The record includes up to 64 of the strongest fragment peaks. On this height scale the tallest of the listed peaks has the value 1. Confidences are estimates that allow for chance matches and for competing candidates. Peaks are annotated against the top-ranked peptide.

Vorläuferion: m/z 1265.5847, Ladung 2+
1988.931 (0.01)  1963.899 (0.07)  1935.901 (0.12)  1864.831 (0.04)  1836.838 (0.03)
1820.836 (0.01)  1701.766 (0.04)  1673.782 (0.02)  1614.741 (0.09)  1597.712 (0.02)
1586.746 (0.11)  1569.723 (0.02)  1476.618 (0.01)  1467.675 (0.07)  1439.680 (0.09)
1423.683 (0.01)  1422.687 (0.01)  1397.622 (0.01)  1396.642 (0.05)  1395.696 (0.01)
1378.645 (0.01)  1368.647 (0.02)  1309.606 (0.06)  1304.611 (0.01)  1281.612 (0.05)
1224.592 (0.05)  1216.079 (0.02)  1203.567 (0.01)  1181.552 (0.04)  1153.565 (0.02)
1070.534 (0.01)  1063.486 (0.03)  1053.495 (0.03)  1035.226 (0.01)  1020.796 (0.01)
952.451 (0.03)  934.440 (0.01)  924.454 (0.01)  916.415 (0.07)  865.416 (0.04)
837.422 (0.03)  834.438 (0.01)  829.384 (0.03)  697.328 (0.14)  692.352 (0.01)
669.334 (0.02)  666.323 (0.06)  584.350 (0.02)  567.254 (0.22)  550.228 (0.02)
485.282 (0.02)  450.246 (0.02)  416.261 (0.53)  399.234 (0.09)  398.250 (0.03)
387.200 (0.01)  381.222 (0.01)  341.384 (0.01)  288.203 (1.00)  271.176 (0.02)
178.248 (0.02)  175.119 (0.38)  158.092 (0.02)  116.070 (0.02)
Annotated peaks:
y1 175.119
y2 288.203
y3 416.261
y4 567.254
y5 666.323
y6 829.384
y7 916.415
y8 1063.486
b5 697.328
b7 865.416
b8 952.451
b9 1053.495
b10 1181.552
b11 1309.606
b12 1396.642
b13 1467.675
b14 1614.741
b15 1701.766
b16 1864.831
b17 1963.899
y1-NH3 158.092
y2-NH3 271.176
y3-H2O 398.250
y3-NH3 399.234
y4-NH3 550.228
b8-H2O 934.440
b12-H2O 1378.645
b14-NH3 1597.712
a5 669.334
a7 837.422
a8 924.454
a10 1153.565
a11 1281.612
a12 1368.647
a13 1439.680
a14 1586.746
a15 1673.782
a16 1836.838
TER internal 387.200
Top candidate: YFTERPASTQQSAFSYVC(triox)QLR
Estimated probability: 0.90
Calculated monoisotopic mass: 2529.1594 Da | Mass error: -1.8 ppm | Explained intensity: 88% | Bonds covered: 15 of 20

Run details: Source organism: Prevotella intermedia ATCC 25611 = DSM 20706. Recorded for this sample: strain: ATCC 25611. The sample was digested using trypsin. Which instrument? Orbitrap Fusion Lumos.